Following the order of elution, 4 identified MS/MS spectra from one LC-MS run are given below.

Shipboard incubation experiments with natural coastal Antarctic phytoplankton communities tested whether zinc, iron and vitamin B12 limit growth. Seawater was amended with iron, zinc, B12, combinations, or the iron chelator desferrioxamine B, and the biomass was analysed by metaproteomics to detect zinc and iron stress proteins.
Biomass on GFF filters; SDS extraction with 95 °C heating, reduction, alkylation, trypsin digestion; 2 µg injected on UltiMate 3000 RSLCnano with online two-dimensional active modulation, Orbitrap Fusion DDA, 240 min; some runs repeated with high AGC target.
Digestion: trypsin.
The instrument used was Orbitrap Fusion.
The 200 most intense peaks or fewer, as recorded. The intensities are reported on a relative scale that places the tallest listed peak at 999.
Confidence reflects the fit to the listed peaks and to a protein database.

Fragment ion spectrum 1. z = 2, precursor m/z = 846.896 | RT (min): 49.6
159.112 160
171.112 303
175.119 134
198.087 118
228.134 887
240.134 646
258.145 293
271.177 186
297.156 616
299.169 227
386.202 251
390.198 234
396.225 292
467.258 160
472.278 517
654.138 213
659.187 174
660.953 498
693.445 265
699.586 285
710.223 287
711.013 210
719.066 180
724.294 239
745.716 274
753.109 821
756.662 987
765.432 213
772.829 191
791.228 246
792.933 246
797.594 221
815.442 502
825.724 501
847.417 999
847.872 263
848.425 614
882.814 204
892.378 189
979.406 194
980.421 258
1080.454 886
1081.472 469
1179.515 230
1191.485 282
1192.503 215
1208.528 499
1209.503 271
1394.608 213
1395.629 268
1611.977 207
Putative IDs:
1. AVGASVQTSC[Carbamidomethyl]NDLNEK - near certain, 99%
Calculated mass: 1691.7785 Da | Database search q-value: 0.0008 | Neutral mass: 1691.777 Da | Order taken from the database: A1-V2, C10-L13, N14-K16
What each peak is: 228.13 b3 | 1080.45 y9 | 1208.53 y10 | 171.11 b2 | 258.15 y2-H2O | 1191.49 y10-NH3 | 386.20 b5 | 390.20 y3 | 299.17 b4 | 1394.61 y12 | 979.41 y8 | 892.38 y7 | 271.18 a4 | 467.26 b6-H2O

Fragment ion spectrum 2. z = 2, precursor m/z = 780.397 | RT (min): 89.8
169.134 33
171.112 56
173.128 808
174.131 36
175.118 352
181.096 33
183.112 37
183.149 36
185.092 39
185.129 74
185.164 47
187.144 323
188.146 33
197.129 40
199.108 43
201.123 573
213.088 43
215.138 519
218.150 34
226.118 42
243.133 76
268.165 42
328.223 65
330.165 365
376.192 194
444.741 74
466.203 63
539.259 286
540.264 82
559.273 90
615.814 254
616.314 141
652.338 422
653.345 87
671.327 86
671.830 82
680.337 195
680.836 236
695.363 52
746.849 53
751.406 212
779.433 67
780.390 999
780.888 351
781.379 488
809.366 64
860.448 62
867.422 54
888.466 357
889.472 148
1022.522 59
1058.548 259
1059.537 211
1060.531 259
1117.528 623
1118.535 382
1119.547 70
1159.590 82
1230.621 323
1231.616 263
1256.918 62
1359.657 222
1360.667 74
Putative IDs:
1. SIELGGDHVLYSNR - near certain, 99%
Calculated mass: 1558.7740 Da | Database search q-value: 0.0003 | Neutral mass: 1558.779 Da | Order taken from the database: S1-I2, G6-D7, S12-N13
What each peak is: 780.39 parent^2 | 173.13 a2 | 1117.53 y10 | 201.12 b2 | 215.14 int(IE-CO) | 781.38 a8 | 652.34 y5 | 1118.54 y10+i | 330.17 b3 | 888.47 y7 | 175.12 y1 | 780.89 parent^2+i | 1230.62 y11 | 539.26 y4 | 1231.62 y11+i | 1060.53 y9 | 615.81 y11^2 | 680.84 y12^2+i | 1359.66 y12 | 751.41 y6 | 680.34 y12^2 | 376.19 y3 | 889.47 y7+i | 616.31 y11^2+i | 559.27 y10^2 | 653.35 y5+i | 671.33 y12-H2O^2 | 671.83 y12-H2O^2+i | 540.26 y4+i | 243.13 int(IE) | 444.74 y7^2 | 1360.67 y12+i | 1119.55 y10+2i | 809.37 b8 | 171.11 int(LG) | 183.11 b2-H2O | 174.13 a2+i

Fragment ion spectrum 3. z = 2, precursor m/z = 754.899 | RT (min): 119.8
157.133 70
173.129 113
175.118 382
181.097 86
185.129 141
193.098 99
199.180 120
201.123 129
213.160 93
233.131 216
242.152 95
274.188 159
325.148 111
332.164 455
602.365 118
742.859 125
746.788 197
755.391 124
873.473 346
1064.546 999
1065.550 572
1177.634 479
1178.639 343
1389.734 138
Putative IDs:
1. IAM[Oxidation]IGSGNFGSALVR - very likely, 90%
Calculated mass: 1507.7817 Da | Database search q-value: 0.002 | Neutral mass: 1507.783 Da | Order taken from the database: I1-A2, G5-F9, G10-L13
What each peak is: 1064.55 y11 | 1065.55 y11+i | 1177.63 y12 | 332.16 b3 | 175.12 y1 | 1178.64 y12+i | 274.19 y2 | 185.13 b2 | 602.37 y6 | 213.16 int(LV) | 157.13 a2

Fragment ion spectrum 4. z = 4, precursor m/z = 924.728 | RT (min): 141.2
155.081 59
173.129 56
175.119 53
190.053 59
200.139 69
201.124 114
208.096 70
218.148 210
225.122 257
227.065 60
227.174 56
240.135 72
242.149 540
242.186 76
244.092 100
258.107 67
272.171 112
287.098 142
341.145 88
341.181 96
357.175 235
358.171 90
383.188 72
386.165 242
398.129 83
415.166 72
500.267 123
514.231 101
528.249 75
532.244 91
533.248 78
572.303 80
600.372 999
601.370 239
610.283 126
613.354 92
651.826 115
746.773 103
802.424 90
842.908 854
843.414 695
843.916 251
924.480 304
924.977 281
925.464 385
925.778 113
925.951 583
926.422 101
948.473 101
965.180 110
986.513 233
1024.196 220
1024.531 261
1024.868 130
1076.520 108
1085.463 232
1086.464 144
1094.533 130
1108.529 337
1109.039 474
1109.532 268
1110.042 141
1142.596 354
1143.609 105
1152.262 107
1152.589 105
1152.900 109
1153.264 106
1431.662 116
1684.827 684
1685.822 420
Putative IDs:
1. LQDNGVLLEGSLLKPSM[Oxidation]TVPGVEC[Carbamidomethyl]PDKSDPATIAK - very likely, 90%
Calculated mass: 3694.8798 Da | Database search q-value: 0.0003 | Neutral mass: 3694.883 Da | Order taken from the database: L1-Q2, N4-G5, V6-L8, E9-K14, P15-V19, P20-V22, P25-K27, S28-D29, P30-I33, A34-K35
What each peak is: 600.37 y6 | 842.91 y16^2 | 843.41 y16^2+i | 1684.83 y16 | 242.15 b2 | 1109.04 y21^2+i | 1685.82 y16+i | 1142.60 y11 | 1108.53 y21^2 | 1109.53 y21^2+2i | 225.12 b2-NH3 | 843.92 y16^2+2i | 386.17 int(DNGV) | 601.37 y6+i | 357.18 b3 | 218.15 y2 | 287.10 int(DNG) | 1110.04 y21^2+3i | 610.28 b6-NH3 | 1431.66 y13 | 651.83 y12^2 | 201.12 y2-NH3 | 1152.26 y33^3 | 1152.59 y33^3+i | 948.47 y27^3 | 244.09 int(QD) | 341.18 int(PDK) | 532.24 int(PSM[Oxidation]TV) | 802.42 y8 | 242.19 int(LK) | 528.25 b5 | 200.14 y2-H2O | 155.08 int(PG) | 227.17 int(LL)